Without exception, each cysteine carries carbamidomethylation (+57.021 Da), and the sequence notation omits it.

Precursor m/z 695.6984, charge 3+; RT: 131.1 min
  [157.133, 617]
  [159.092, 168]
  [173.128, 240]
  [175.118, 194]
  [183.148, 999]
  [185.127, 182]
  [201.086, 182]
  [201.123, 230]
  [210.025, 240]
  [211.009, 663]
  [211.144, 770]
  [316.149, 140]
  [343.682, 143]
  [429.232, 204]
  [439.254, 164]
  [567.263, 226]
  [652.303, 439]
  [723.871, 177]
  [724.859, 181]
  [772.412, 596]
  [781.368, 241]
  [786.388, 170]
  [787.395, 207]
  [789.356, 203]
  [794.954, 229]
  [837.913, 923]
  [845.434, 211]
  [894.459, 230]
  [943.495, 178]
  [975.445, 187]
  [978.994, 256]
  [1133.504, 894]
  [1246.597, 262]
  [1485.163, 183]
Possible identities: {"LSPLLDSLLGTWHDYAGAR": "confident, 99%"}
Formula: C95H145N25O28 | Theoretical neutral mass: 2084.0691 Da | Precursor error: +2.1 ppm | Explained intensity: 62% | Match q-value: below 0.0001 | Organism: Pseudomonas aeruginosa | Measured neutral mass: 2084.073 Da | Residues whose order the peaks leave open: L1-S2, S7-L8, G10-T11, D14-A18
Annotation: 183.15 is internal PL-CO; 837.91 is y15++; 1133.50 is y10; 211.14 is internal PL; 652.30 is y6; 1246.60 is y11; 781.37 is y14++; 173.13 is a2; 201.12 is b2; 894.46 is y16++; 567.26 is y10++; 429.23 is internal LLDS; 789.36 is y7; 175.12 is y1; 975.45 is y8; 723.87 is y13++; 159.09 is immonium W; 439.25 is internal PLLD; 316.15 is internal LDS

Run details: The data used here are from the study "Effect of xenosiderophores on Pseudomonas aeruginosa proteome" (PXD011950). Organism(s): Pseudomonas aeruginosa PAO1. Experimental condition: strain: PAO1; material: cell lysate; medium: iron-starvation medium. Digestion protease: trypsin. Mass spectrometer: Q Exactive.